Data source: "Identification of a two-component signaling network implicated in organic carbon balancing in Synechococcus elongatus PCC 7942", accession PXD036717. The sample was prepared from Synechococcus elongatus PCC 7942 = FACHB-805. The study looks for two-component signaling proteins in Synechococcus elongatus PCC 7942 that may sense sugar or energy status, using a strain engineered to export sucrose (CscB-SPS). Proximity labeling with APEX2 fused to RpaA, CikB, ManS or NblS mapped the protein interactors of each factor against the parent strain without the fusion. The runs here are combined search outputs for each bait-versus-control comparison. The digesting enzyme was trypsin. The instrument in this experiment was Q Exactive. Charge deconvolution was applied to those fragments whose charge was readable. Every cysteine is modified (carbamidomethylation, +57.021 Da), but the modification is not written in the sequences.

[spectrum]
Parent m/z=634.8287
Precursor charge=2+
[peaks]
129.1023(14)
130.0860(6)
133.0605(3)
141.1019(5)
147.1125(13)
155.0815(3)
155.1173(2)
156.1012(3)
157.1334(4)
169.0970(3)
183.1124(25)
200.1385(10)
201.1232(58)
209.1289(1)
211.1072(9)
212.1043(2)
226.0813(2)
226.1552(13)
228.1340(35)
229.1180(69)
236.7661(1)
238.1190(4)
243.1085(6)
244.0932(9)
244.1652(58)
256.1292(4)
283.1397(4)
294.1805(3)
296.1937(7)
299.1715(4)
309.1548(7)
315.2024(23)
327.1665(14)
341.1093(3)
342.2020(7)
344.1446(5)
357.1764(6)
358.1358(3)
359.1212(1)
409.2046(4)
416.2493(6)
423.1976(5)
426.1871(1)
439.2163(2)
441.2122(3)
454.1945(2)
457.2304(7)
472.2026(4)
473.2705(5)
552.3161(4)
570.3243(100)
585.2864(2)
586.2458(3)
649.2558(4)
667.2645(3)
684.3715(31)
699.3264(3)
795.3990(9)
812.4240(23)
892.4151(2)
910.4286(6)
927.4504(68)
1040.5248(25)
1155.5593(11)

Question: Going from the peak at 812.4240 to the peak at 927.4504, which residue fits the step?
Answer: Measured gap 115.0264 versus residue mass 115.0269: a match to aspartate (D).

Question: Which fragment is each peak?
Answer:
147.1125 y1 +K
812.4240 y6
927.4504 y7 +D
1040.5248 y8 +L
585.2864 y9²⁺ +E
229.1180 b2 +VE
342.2020 b3 +L
457.2304 b4 +D
129.1023 y1-H2O
130.0860 y1-NH3
795.3990 y6-NH3
910.4286 y7-NH3
211.1072 b2-H2O
439.2163 b4-H2O
201.1232 a2

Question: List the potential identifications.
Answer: VELDTKSYWK (near certain)